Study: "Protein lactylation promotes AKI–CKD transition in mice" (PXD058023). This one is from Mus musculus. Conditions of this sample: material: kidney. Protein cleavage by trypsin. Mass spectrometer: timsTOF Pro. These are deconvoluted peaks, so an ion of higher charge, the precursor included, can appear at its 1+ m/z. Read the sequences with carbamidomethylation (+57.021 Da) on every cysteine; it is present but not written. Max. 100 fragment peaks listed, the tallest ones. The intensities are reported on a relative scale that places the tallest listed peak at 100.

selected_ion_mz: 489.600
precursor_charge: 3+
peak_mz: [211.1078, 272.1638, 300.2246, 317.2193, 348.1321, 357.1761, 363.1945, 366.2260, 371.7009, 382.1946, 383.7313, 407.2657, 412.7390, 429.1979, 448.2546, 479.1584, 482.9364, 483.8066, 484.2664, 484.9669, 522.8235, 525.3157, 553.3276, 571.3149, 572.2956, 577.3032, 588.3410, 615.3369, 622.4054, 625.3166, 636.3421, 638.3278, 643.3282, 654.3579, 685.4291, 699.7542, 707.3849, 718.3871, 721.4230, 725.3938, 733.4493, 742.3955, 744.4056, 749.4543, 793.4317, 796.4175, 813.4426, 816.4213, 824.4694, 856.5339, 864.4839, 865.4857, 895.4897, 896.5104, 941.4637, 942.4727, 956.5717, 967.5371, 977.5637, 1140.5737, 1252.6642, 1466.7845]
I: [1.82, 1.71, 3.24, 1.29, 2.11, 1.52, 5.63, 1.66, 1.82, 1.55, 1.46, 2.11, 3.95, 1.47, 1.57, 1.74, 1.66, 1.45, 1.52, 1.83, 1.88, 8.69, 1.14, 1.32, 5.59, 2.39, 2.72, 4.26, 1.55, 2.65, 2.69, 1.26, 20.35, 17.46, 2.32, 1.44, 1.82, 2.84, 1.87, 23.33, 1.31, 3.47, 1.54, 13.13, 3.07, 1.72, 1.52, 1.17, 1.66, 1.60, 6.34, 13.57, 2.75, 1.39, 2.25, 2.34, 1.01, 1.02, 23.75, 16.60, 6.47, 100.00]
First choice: K(+86.04)LDEAVAEAHLGK
How sure: good, 85%
Calculated monoisotopic mass: 1465.7777 Da
Peak labels: [(300.2246, "a2"), (317.2193, "y3"), (363.1945, "y7++"), (371.7009, "b6++"), (412.7390, "y8++"), (429.1979, "int(LDEA)"), (448.2546, "y9++"), (525.3157, "y5"), (572.2956, "b4"), (615.3369, "a5"), (625.3166, "b5-H2O"), (636.3421, "y6-H2O"), (643.3282, "b5"), (654.3579, "y6"), (707.3849, "y7-H2O"), (725.3938, "y7"), (742.3955, "b6"), (796.4175, "b7-NH3"), (813.4426, "b7"), (824.4694, "y8"), (895.4897, "y9"), (942.4727, "b8"), (1252.6642, "y12"), (1466.7845, "precursor")]